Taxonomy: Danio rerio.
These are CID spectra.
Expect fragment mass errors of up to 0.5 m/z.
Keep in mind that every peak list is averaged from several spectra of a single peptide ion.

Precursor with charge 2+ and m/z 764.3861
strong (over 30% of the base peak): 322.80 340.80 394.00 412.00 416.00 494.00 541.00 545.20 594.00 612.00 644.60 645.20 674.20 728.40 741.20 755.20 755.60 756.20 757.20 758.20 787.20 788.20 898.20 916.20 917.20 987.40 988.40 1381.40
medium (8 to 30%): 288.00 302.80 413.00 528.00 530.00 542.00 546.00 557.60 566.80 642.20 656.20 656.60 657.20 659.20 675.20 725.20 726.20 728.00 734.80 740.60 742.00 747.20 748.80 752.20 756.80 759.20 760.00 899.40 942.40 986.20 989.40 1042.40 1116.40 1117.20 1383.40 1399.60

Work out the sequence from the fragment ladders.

The precursor sits at m/z 764.3861 with charge 2+, so the neutral mass is 1526.758 Da.

The y series is read from the C-terminus and starts from water plus a proton (19.018):
y2 302.80: +283.78 = maybe F + H, or H + M(+15.99), or K/Q + R; order not shown
y3 416.00: +113.20 = L/I
y4 545.20: +129.20 = E
y5 674.20: +129.00 = E
y6 787.20: +113.00 = L/I
y7 916.20: +129.00 = E
y8 987.40: +71.20 = A
y9 1116.40: +129.00 = E
Spacing between the final y ion and MH+: 411.36 = an unassigned stretch

b ions: N-terminus first, starting mass one proton (1.007):
b? 340.80: +339.79 = an unassigned stretch
b? 412.00: +71.20 = A
b? 541.00: +129.00 = E
b? 612.00: +71.00 = A
b? 741.20: +129.20 = E
b? 1381.40: +640.20 = an unassigned stretch
Going from the last b ion to the whole peptide (MH+ minus water): 128.35 = K/Q

Given the precursor mass, the b ion at 1381.40 and the y ion at 302.80 break bonds that are 155.43 apart: R

These singly charged ions give only part of the sequence: {339.79}AEAELEELR(K/Q). Read L as L or I.

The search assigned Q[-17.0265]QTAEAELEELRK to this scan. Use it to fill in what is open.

Gap 339.79 -> Q[-17.0265]QT (340.138)
Peptide mass: 1526.758 Da (calculated).

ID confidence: almost certain
Labelled peaks: 302.80 = y2; 416.00 = y3; 545.20 = y4; 674.20 = y5; 787.20 = y6; 916.20 = y7; 987.40 = y8; 494.00 = y8++; 1116.40 = y9; 644.60 = y11++; 340.80 = b3; 412.00 = b4; 541.00 = b5; 612.00 = b6; 741.20 = b7; 1381.40 = b12; 528.00 = y4-NH3; 656.20 = y5-H2O; 322.80 = b3-H2O; 394.00 = y6++ or b4-H2O; 594.00 = y10++ or b6-H2O; 755.20 = parent-H2O++; 675.20 = y5 M+1; 788.20 = y6 M+1; 917.20 = y7 M+1; 988.40 = y8 M+1